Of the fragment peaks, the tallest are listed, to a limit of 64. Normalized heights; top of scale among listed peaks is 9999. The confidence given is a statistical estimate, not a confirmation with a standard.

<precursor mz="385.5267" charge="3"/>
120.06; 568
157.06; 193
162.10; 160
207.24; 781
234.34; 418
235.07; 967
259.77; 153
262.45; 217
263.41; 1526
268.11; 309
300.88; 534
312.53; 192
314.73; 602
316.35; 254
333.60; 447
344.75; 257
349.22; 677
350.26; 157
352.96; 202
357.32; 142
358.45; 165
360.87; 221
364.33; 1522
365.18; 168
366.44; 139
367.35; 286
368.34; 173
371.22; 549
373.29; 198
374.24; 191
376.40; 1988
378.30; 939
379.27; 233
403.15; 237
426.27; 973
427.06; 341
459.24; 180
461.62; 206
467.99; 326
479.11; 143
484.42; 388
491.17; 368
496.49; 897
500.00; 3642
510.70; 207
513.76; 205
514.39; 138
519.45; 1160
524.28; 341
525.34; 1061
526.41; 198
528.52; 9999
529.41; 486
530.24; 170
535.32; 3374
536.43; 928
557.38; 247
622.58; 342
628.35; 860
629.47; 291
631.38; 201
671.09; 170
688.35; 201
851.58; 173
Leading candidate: VGM(ox)YGFLHSK
Conf.: high
Modified residues: oxidation on M3 | Elemental formula: C53H79N13O14S | Monoisotopic mass: 1153.5590 Da | Precursor error: -0.6 ppm | Bond coverage: 8 of 9 | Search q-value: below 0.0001 | Neutral mass: 1153.558 Da | Order taken from the database: S9-K10
Peak labels: imm. F at 120.06, y2 at 234.34, y5++ at 316.35, y6++ at 344.75, y3 at 371.22, y7++ at 426.27, y4 at 484.42, y8++ at 500.00, y9-H2O++ at 519.45, b5 at 524.28, y9++ at 528.52, y5 at 631.38, y6 at 688.35

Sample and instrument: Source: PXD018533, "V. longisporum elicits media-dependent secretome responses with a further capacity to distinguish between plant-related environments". The specimen is from Verticillium longisporum. Sample conditions: strain: Vl43; material: culture supernatant (exoproteome); medium: simulated xylem medium; time: 4 days in test medium after 4 days pre-culture. The proteins had been digested by trypsin. Fragmentation by CID; spectra measured on LTQ Orbitrap Velos. Expect fragment mass errors of up to 0.5 m/z.